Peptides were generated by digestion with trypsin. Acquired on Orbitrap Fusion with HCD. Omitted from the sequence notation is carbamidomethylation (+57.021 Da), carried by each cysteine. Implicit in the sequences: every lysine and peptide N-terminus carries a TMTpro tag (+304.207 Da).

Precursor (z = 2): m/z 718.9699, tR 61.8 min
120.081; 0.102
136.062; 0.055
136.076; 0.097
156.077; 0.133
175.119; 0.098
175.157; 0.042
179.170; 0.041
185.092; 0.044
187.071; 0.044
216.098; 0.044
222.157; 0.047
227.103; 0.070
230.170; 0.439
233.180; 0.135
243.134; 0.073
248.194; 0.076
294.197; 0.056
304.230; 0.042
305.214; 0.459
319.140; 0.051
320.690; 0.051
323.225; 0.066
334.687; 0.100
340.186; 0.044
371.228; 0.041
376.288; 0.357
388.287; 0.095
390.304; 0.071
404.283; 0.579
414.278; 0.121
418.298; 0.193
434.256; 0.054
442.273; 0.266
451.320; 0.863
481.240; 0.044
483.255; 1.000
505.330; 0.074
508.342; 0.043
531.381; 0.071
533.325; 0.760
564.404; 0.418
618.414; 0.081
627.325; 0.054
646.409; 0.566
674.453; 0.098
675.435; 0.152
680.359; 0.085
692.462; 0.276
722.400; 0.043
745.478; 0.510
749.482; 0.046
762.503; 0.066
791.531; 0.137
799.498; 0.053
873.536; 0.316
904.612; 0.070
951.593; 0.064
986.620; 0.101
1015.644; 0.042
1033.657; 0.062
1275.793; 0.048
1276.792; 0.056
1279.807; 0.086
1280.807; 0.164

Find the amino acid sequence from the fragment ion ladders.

The precursor at m/z 718.9699 with charge 2+ has a neutral mass of 1435.925 Da.

Beginning at water plus a proton (19.018), read the y ions from the C-terminus:
y1 451.320: +432.302 = K(+304.21)
y2 564.404: +113.084 = L/I
y3 692.462: +128.058 = Q
y4 791.531: +99.069 = V
y5 904.612: +113.081 = L/I
y6 1033.657: +129.045 = E
Intact peptide (MH+) less the final y ion: 403.28 = V with the terminal +304.21

Here is the b series, read from the N-terminus and starting from a proton (1.007):
b1 404.283: +403.276 = V with the terminal +304.21
b2 533.325: +129.042 = E
b3 646.409: +113.084 = L/I
b4 745.478: +99.069 = V
b5 873.536: +128.058 = Q
b6 986.620: +113.084 = L/I
Mass difference, last b ion to MH+ minus H2O: 432.30 = K(+304.21)

The peptide comes out as VELVQLK, calculated mass 1435.926 Da. The mass differences alone cannot distinguish L from I.

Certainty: almost certain
Peak assignments:
451.320  y(1)
533.325  b(2)
404.283  b(1)
646.409  b(3)
745.478  b(4)
305.214  tag ion
564.404  y(2)
376.288  a(1)
873.536  b(5)
692.462  y(3)
675.435  y(3)-NH3
791.531  y(4)
986.620  b(6)
674.453  y(3)-H2O
618.414  a(3)
505.330  a(2)
243.134  EL internal
904.612  y(5)
1033.657  y(6)
1015.644  y(6)-H2O